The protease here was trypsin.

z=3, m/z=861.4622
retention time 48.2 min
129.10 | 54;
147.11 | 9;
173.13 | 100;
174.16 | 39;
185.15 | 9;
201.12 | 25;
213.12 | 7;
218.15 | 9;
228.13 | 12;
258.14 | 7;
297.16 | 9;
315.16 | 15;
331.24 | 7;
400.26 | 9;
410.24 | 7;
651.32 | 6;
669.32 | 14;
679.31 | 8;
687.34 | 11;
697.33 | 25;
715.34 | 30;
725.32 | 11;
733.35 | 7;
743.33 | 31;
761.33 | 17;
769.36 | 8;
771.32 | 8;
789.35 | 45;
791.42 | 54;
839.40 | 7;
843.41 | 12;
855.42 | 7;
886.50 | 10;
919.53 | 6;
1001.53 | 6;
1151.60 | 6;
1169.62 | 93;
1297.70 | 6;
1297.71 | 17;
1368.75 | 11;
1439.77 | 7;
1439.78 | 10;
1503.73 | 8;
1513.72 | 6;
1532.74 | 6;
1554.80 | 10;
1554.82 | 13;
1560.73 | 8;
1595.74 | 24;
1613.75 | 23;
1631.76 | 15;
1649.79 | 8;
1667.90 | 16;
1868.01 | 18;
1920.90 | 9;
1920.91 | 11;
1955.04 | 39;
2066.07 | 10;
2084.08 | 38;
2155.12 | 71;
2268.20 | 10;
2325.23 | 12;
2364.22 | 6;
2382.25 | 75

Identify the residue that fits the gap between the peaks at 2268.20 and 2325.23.
The residue matching the gap of 57.03 is glycine (G), residue mass 57.02.

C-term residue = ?
Lysine [K].

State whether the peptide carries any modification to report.
Negative.

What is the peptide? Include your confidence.
1. SIGGLAESSLIDAAKPADAENAGLIAK, near certain, 99%

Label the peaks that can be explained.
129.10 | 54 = y1-H2O;
147.11 | 9 = y1;
173.13 | 100 = a2;
174.16 | 39 = ?;
185.15 | 9 = ?;
201.12 | 25 = ?;
213.12 | 7 = ?;
218.15 | 9 = y2;
228.13 | 12 = ?;
258.14 | 7 = ?;
297.16 | 9 = b4-H2O;
315.16 | 15 = b4;
331.24 | 7 = y3;
400.26 | 9 = ?;
410.24 | 7 = b5-H2O;
651.32 | 6 = ?;
669.32 | 14 = ?;
679.31 | 8 = ?;
687.34 | 11 = ?;
697.33 | 25 = ?;
715.34 | 30 = ?;
725.32 | 11 = ?;
733.35 | 7 = ?;
743.33 | 31 = ?;
761.33 | 17 = ?;
769.36 | 8 = ?;
771.32 | 8 = ?;
789.35 | 45 = ?;
791.42 | 54 = ?;
839.40 | 7 = ?;
843.41 | 12 = ?;
855.42 | 7 = ?;
886.50 | 10 = y9;
919.53 | 6 = ?;
1001.53 | 6 = y10;
1151.60 | 6 = y12-H2O;
1169.62 | 93 = y12;
1297.70 | 6 = ?;
1297.71 | 17 = y13;
1368.75 | 11 = y14;
1439.77 | 7 = ?;
1439.78 | 10 = y15;
1503.73 | 8 = ?;
1513.72 | 6 = ?;
1532.74 | 6 = ?;
1554.80 | 10 = ?;
1554.82 | 13 = y16;
1560.73 | 8 = ?;
1595.74 | 24 = ?;
1613.75 | 23 = ?;
1631.76 | 15 = ?;
1649.79 | 8 = ?;
1667.90 | 16 = y17;
1868.01 | 18 = y19;
1920.90 | 9 = ?;
1920.91 | 11 = ?;
1955.04 | 39 = y20;
2066.07 | 10 = y21-H2O;
2084.08 | 38 = y21;
2155.12 | 71 = y22;
2268.20 | 10 = y23;
2325.23 | 12 = y24;
2364.22 | 6 = ?;
2382.25 | 75 = y25

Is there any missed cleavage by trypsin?
Missed cleavages: none.

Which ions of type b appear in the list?
b4.